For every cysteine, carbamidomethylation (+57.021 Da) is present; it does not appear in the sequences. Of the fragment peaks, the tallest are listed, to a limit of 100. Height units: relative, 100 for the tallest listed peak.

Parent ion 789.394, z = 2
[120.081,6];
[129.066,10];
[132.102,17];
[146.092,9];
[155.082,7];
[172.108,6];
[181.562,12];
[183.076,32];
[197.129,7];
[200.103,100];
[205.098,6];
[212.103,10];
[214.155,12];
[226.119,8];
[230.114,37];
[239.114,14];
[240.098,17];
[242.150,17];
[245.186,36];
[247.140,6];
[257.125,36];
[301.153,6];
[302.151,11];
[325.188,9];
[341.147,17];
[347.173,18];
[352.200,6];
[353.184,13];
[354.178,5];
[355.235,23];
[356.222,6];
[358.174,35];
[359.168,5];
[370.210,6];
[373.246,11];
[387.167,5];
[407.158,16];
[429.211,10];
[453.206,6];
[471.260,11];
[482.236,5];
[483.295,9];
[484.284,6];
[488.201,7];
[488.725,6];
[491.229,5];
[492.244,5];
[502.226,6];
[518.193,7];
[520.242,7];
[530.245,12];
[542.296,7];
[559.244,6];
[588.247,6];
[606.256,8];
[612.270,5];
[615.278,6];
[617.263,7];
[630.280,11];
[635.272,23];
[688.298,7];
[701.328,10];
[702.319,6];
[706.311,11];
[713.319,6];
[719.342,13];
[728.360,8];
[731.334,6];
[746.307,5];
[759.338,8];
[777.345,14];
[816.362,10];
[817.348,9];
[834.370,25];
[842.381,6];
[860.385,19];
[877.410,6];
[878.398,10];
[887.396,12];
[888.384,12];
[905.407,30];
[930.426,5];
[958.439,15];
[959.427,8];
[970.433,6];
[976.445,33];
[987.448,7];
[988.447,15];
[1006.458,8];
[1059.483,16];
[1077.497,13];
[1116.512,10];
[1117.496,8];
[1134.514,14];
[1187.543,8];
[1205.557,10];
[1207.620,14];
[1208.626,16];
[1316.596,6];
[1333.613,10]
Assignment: AQFGSDLDAATQQLL (confidence 95%)
Modifications: none
Chemical formula: C68H108N18O25
Monoisotopic mass: 1576.7733 Da
Intensity explained: 61%
Bond coverage: 12 of 14
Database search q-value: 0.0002
Neutral mass: 1576.773 Da
Labelled peaks: 132.102 y1; 245.186 y2; 373.246 y3; 200.103 b2; 347.173 b3; 491.229 b5; 606.256 b6; 719.342 b7; 834.370 b8; 905.407 b9; 976.445 b10; 1077.497 b11; 1205.557 b12; 1333.613 b13; 355.235 y3-H2O; 356.222 y3-NH3; 483.295 y4-H2O; 484.284 y4-NH3; 183.076 b2-NH3; 387.167 b4-NH3; 588.247 b6-H2O; 701.328 b7-H2O; 702.319 b7-NH3; 816.362 b8-H2O; 817.348 b8-NH3; 887.396 b9-H2O; 888.384 b9-NH3; 958.439 b10-H2O; 959.427 b10-NH3; 1059.483 b11-H2O; 1187.543 b12-H2O; 1316.596 b13-NH3; 172.108 a2; 877.410 a9; 205.098 internal FG; 212.103 internal TQ-H2O; 214.155 internal QL-CO; 230.114 internal TQ; 242.150 internal QL; 257.125 internal QQ; 301.153 internal ATQ; 358.174 internal TQQ; 370.210 internal QQL; 407.158 internal FGSD; 429.211 internal ATQQ; 471.260 internal TQQL; 120.081 immonium F

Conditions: Species sampled: Homo sapiens. Proteins were digested with chymotrypsin. Spectra were acquired by HCD fragmentation; the instrument was Orbitrap Eclipse.